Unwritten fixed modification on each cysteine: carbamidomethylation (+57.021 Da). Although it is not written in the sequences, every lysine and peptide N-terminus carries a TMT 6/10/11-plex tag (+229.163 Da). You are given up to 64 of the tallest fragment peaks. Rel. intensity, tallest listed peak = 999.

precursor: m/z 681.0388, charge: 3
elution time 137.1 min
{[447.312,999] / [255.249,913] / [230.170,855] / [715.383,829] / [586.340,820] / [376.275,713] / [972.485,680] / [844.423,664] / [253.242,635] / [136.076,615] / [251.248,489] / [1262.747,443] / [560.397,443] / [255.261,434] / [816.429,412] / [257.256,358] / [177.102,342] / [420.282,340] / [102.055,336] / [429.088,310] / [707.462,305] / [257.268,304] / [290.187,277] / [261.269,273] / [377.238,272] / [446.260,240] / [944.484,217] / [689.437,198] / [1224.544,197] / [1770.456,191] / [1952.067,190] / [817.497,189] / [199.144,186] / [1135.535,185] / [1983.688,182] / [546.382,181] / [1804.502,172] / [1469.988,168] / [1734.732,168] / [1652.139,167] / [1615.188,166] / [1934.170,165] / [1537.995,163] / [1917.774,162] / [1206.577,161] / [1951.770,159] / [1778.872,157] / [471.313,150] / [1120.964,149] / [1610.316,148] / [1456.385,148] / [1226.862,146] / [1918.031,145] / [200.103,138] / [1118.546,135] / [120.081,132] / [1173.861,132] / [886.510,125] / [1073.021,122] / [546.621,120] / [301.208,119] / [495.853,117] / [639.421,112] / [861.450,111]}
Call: AGLDEEQYAQFIAK
Confidence: 0.99
Elemental formula: C87[13C]8H147N19[15N]2O28
Monoisotopic mass: 2040.0934 Da
Precursor mass error: +0.6 ppm
Explained intensity: 45%
Backbone bonds with an ion: 12 of 13
Neutral mass: 2040.095 Da
Annotation:
  102.055 imm. E
  120.081 imm. F
  136.076 imm. Y
  230.170 cleaved tag
  301.208 b1
  376.275 y1
  447.312 y2
  471.313 b3
  560.397 y3
  586.340 b4
  707.462 y4
  715.383 b5
  816.429 a6
  844.423 b6
  944.484 a7
  972.485 b7
  1135.535 b8
  1206.577 b9

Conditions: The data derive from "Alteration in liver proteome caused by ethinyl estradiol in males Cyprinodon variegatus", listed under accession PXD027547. The sample was sourced from Cyprinodon variegatus. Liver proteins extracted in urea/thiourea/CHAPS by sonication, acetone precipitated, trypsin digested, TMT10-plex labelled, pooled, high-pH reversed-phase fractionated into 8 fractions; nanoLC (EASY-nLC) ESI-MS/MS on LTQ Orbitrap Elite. The sample: run type: fraction series; material: liver; sex: male; TMT mix: 5 ethinyl estradiol 100 ng/L pools and 5 solvent control (DMSO) pools; time: 7 days exposure. Digest: trypsin. For these measurements the instrument was LTQ Orbitrap Elite.